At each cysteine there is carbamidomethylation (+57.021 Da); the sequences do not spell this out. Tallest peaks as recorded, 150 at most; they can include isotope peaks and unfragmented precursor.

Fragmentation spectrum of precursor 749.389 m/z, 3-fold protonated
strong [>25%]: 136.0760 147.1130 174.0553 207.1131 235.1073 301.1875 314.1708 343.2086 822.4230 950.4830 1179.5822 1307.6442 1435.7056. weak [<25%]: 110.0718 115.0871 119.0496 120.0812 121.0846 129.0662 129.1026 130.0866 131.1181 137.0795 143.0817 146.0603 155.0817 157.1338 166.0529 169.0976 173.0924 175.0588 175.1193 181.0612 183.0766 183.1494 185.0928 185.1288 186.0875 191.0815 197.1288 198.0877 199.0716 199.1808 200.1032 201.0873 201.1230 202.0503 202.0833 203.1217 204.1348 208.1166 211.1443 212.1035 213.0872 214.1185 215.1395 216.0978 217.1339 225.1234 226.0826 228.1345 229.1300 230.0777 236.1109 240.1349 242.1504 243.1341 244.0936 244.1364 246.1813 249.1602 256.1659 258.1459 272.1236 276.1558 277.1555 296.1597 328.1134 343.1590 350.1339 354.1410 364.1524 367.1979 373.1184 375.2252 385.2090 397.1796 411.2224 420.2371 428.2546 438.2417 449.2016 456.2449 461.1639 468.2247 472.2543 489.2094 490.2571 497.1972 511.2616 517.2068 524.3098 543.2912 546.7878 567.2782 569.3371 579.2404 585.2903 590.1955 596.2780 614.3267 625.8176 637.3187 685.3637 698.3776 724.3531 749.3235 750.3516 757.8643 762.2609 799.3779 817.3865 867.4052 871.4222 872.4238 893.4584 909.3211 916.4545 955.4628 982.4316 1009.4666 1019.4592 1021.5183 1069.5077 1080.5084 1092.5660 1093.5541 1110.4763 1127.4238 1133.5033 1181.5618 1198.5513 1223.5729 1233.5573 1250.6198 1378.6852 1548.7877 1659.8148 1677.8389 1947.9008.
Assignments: 175.1193: y1+ +R, 343.2086: y3+ +PA, 472.2543: y4+ +E, 543.2912: y5+ +A, 614.3267: y6+ +A, 685.3637: y7+ +A, 822.4230: y8+ +H, 893.4584: y9+ +A, 950.4830: y10+ +G, 1021.5183: y11+ +A, 511.2616: y11++, 1092.5660: y12+ +A, 546.7878: y12++, 1179.5822: y13+ +S, 1250.6198: y14+ +A, 625.8176: y14++, 1307.6442: y15+ +G, 1378.6852: y16+ +A, 1435.7056: y17+ +G, 1548.7877: y18+ +L, 1677.8389: y19+ +E, 143.0817: b2+ +AA, 256.1659: b3+ +L, 385.2090: b4+ +E, 456.2449: b5+ +A, 698.3776: b7+ +LE, 229.1300: y2-NH3+, 1659.8148: y19-H2O+, 367.1979: b4-H2O+, 115.0871: a2+, 186.0875: internal GAG, 198.0877: internal GAS-H2O, 200.1032: internal AGA, 214.1185: internal AAA, 216.0978: internal GAS, 242.1504: internal LGA, 272.1236: internal AAE, 296.1597: internal ALE-H2O, 314.1708: internal ALE, 343.1590: internal AAAE, 110.0718: immonium H
ID: AALEALELGAGASAAGAHAAAEPAR
Chance of being right: 99%
Other possibilities: -
Mods: none | Molecular formula: C95H156N30O33 | Calculated monoisotopic mass: 2245.1451 Da | Explained intensity: 33% | Backbone bonds with an ion: 22 of 24 | Measured neutral mass: 2245.145 Da | Specificity: one end was not made by the enzyme

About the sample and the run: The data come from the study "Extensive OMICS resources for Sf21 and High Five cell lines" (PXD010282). The study's record names Spodoptera frugiperda and Trichoplusia ni. The protease used was trypsin. These are deconvoluted peaks, so an ion of higher charge, the precursor included, can appear at its 1+ m/z.